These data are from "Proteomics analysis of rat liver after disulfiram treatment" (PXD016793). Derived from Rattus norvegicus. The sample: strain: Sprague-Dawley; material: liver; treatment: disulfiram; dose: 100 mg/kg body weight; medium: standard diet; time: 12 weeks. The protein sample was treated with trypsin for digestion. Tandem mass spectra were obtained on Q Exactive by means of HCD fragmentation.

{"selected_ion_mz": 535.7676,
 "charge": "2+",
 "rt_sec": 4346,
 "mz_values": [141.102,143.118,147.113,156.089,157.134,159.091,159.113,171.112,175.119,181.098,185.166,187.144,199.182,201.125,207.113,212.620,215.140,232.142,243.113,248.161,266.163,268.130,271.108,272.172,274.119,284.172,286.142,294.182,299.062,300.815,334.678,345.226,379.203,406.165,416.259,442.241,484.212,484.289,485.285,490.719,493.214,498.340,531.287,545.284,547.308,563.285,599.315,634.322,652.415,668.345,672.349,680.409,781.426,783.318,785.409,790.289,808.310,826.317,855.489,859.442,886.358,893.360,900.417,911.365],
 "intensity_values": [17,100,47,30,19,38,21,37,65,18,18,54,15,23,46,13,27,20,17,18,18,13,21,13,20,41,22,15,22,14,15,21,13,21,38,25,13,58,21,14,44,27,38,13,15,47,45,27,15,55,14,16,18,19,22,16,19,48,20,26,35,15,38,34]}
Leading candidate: GLDWSLDHK [confident]
Formula: C48H71N13O15; Error: +1.3 ppm; Explained intensity: 24%; Cleavages seen: 5 of 8; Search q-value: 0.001; Organism: Rattus norvegicus; Precursor neutral mass: 1069.521 Da
Fragment assignments: 143.118 is a2; 147.113 is y1; 159.091 is imm. W; 171.112 is b2; 266.163 is y2-18; 268.130 is b3-18; 284.172 is y2; 286.142 is b3; 599.315 is y5; 785.409 is y6; 900.417 is y7